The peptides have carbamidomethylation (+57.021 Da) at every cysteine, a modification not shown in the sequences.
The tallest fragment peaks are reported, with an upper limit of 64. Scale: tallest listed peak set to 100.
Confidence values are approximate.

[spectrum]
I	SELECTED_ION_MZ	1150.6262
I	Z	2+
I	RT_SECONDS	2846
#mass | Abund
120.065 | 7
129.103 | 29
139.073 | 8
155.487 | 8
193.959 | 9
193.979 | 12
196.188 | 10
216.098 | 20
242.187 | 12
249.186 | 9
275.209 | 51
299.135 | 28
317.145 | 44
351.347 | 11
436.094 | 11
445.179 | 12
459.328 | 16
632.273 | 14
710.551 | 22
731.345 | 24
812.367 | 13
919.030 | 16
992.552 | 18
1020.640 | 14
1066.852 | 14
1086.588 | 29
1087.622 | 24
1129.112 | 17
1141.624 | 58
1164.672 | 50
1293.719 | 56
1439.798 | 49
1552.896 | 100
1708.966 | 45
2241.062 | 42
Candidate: TNTFQGVIFQGSIRYEALKK
How sure: high, 99%
Modified residues: none | Chemical formula: C105H166N28O30 | Monoisotopic mass: 2299.2325 Da | Cleavages seen: 8 of 19 | Observed mass: 2299.238 Da | Residues whose order the peaks leave open: T1-N2, F4-Q5, G6-V7, F9-Q10, G11-E16, A17-L18
Fragment annotation: 1552.90 -> y13, 1141.62 -> precursor-H2O++, 275.21 -> y2, 1164.67 -> y10, 1439.80 -> y12, 1708.97 -> y15, 317.15 -> b3, 129.10 -> y1-H2O, 299.14 -> b3-H2O, 216.10 -> b2, 992.55 -> y17++, 459.33 -> y4, 632.27 -> b6-NH3, 242.19 -> internal LK

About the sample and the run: The sample comes from Homo sapiens. The protease used was trypsin. Fragmentation mode: HCD.